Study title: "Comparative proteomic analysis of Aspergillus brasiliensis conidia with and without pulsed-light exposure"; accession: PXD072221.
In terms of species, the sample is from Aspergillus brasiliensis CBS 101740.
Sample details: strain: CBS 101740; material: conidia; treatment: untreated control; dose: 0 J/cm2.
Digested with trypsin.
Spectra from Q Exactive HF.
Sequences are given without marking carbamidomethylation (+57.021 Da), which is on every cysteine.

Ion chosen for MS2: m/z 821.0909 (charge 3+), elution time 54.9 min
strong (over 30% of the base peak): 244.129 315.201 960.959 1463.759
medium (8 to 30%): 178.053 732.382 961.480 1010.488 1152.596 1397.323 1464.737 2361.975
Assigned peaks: 1463.76 is y14, 732.38 is y14 2+, 960.96 is y19 2+, 1010.49 is y20 2+ +V, 244.13 is b3 +SVG
Potential peptides:
  SVGVVVGPDSTPTLSFTSGSEGRPK	60%
  anything else	40%